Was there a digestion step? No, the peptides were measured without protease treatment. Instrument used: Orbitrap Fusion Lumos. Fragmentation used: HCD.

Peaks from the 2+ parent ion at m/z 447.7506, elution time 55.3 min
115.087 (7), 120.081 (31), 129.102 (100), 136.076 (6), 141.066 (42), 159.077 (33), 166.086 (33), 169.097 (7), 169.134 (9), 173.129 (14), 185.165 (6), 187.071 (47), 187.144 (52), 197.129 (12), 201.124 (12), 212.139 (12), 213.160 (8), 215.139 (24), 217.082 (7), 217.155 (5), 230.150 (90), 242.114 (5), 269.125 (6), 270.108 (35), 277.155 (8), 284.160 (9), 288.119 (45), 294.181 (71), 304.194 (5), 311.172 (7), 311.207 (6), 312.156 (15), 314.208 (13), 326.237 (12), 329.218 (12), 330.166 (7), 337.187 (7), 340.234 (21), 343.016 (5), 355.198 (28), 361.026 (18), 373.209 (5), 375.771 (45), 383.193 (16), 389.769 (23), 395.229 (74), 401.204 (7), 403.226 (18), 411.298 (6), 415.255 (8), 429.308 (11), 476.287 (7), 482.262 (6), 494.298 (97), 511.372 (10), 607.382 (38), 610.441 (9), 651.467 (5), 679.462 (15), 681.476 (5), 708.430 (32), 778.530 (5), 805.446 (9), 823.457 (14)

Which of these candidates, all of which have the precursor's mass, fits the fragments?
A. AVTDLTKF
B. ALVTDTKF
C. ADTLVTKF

C, sequence ADTLVTKF. Matched b and y ions: 4 for A, 4 for B and 11 for C.

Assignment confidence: very high
Interpreted peaks: 120.081 is imm F, 159.077 is a2, 166.086 is y1, 173.129 is int VT-CO, 185.165 is int LV-CO, 187.071 is b2, 187.144 is int TL-CO, 197.129 is int TL-H2O, 201.124 is int VT, 212.139 is int TK-H2O, 213.160 is int LV, 215.139 is int TL, 217.082 is int DT, 230.150 is int TK, 270.108 is b3-H2O, 277.155 is y2-NH3, 288.119 is b3, 294.181 is y2, 304.194 is y5^2, 311.207 is int VTK-H2O, 312.156 is int DTL-H2O, 314.208 is int TLV, 329.218 is int VTK, 330.166 is int DTL, 373.209 is a4, 383.193 is b4-H2O, 395.229 is y3, 401.204 is b4, 403.226 is y7-H2O^2, 415.255 is int TLVT, 476.287 is y4-H2O, 482.262 is b5-H2O, 494.298 is y4, 607.382 is y5, 708.430 is y6, 805.446 is y7-H2O, 823.457 is y7